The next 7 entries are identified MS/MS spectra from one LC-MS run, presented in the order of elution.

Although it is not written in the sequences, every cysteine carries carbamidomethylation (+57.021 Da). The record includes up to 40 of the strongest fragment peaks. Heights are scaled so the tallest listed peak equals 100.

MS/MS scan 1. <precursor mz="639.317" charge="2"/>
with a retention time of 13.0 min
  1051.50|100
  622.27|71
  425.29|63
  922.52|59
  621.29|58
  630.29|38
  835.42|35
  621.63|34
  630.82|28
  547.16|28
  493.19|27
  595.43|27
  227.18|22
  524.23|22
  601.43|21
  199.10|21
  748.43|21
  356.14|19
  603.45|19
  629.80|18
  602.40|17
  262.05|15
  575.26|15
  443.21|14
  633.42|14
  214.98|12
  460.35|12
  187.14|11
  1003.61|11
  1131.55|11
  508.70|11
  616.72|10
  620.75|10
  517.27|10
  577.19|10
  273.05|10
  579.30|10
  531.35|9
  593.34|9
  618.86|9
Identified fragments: 199.10 a2 | 227.18 b2 | 356.14 b3 | 425.29 b4-H2O | 443.21 b4 | 460.35 y4 | 547.16 y5 | 630.29 parent-H2O++ | 748.43 y7 | 835.42 y8 | 922.52 y9 | 1003.61 b10 | 1051.50 y10 | 1131.55 b11
Top candidate: ILESSNSSGQQK, probability 99%

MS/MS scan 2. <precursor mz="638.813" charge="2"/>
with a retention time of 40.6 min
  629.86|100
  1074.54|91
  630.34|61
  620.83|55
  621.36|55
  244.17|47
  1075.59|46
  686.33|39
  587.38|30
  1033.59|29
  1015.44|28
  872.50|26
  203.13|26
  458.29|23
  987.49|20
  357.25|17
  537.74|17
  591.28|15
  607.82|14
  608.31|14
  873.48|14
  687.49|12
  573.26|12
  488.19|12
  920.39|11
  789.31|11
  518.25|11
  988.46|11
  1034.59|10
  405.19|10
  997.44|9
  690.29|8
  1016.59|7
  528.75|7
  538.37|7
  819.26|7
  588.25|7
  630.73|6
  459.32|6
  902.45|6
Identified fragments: 203.13 b2 | 244.17 y2 | 357.25 y3 | 405.19 b4 | 458.29 y4 | 459.32 y4 isotope | 528.75 y10-H2O++ | 537.74 y10++ | 573.26 b6-H2O | 587.38 y5 | 591.28 b6 | 629.86 parent-H2O++ | 686.33 y6 | 687.49 y6 isotope | 690.29 b7 | 819.26 b8 | 872.50 y8 | 873.48 y8 isotope | 902.45 b9-H2O | 920.39 b9 | 987.49 y9 | 988.46 y9 isotope | 1015.44 b10-H2O | 1016.59 b10-H2O isotope | 1033.59 b10 | 1034.59 b10 isotope | 1074.54 y10 | 1075.59 y10 isotope
Top candidate: TTSDGEVETLPK, probability 99%

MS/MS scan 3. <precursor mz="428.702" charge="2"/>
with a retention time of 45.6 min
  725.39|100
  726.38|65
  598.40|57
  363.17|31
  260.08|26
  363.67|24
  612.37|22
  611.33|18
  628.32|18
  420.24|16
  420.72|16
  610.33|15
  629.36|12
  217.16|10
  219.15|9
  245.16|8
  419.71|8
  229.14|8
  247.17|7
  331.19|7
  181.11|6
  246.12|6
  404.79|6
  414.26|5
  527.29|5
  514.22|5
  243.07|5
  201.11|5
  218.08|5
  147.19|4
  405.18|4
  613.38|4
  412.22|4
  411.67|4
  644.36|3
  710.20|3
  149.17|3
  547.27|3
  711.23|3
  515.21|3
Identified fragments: 147.19 y1 | 201.11 a2 | 229.14 b2 | 363.17 y6++ | 419.71 parent-H2O++ | 514.22 y4 | 547.27 b5 | 610.33 y5-H2O | 611.33 y5-NH3 | 628.32 y5 | 710.20 b6 | 725.39 y6
Top candidate: MPNGFYK, probability 99%

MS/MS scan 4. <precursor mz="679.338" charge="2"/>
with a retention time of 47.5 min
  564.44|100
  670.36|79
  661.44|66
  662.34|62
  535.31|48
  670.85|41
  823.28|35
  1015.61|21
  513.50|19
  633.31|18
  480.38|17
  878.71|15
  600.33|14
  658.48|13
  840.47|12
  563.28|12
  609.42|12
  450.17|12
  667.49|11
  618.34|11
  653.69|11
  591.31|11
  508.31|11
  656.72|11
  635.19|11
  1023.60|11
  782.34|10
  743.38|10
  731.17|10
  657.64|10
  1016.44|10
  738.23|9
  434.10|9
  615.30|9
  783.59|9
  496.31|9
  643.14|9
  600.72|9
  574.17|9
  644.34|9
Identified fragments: 480.38 b5 | 508.31 y8++ | 609.42 b6 | 670.36 parent-H2O++ | 878.71 y7 | 1015.61 y8 | 1016.44 y8 isotope | 1023.60 b9
Top candidate: ASALHEEWVTSK, probability 99%

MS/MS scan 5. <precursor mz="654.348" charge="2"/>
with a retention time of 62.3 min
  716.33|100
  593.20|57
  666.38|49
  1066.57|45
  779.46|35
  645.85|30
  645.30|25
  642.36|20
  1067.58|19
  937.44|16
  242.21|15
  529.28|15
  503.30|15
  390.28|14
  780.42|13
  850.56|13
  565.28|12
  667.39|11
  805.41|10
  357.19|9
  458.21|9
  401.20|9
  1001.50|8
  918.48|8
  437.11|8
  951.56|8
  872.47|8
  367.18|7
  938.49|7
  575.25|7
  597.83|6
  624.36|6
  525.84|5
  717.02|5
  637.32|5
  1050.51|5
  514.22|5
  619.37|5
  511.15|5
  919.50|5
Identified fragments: 242.21 b2 | 357.19 b3 | 390.28 y3 or y6++ | 458.21 b4 | 503.30 y4 | 511.15 b5-H2O | 529.28 b5 | 597.83 y10++ | 624.36 b6-H2O | 642.36 b6 | 645.30 parent-H2O++ | 666.38 y5 | 667.39 y5 isotope | 779.46 y6 | 780.42 y6 isotope | 805.41 b7 | 850.56 y7 | 918.48 b8 | 919.50 b8 isotope | 951.56 y8 | 1066.57 y9 | 1067.58 y9 isotope
Top candidate: IQDTAIYINTR, probability 99%

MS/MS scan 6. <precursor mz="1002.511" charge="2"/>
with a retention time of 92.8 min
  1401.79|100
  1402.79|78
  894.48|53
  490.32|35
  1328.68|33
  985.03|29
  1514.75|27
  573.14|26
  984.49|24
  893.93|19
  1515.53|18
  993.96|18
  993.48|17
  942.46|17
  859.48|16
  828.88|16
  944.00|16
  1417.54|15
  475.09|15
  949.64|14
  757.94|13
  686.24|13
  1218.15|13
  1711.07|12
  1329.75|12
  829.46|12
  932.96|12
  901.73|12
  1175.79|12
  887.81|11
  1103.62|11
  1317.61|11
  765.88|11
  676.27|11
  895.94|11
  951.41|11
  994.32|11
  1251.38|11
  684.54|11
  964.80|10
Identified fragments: 490.32 y4 | 676.27 y5 | 757.94 b13++ | 765.88 y12++ | 829.46 b8 | 993.48 parent-H2O++ | 1175.79 y9 | 1328.68 b12 | 1329.75 b12 isotope | 1401.79 y11 | 1402.79 y11 isotope | 1514.75 b13
Top candidate: AFQGAKPEEQLEWPVFK, probability 90%

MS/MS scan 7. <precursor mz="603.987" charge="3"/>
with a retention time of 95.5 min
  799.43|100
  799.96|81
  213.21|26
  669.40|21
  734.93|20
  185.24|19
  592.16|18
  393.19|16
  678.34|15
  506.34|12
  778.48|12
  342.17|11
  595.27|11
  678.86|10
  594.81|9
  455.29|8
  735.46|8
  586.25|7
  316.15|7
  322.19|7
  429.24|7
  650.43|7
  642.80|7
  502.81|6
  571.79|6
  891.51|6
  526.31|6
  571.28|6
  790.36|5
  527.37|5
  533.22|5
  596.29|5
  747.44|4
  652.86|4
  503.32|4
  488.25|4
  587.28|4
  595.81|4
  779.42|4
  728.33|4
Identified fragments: 185.24 a2 | 213.21 b2 | 342.17 b3 | 393.19 y3 | 455.29 b4 | 488.25 y4-H2O | 506.34 y4 | 526.31 b5 | 571.28 b10++ | 642.80 y10++ | 652.86 b11++ | 669.40 y5 | 678.34 y11++ | 734.93 y12++ | 799.43 y13++
Top candidate: LVEIAKPDFQYLMSR, probability 99%

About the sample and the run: Biological source: Prymnesium parvum. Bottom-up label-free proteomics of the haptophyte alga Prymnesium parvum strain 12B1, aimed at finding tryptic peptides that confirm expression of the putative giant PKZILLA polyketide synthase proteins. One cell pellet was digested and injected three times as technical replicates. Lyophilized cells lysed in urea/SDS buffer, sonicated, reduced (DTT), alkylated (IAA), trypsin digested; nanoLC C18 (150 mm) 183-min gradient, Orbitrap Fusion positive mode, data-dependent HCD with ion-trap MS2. Conditions of this sample: strain: 12B1; material: lyophilized cell pellet; extract: tryptic peptides (urea/SDS lysate). Cleavage enzyme: trypsin. These are CID spectra acquired on Orbitrap Fusion. Fragment tolerance: 0.5 m/z.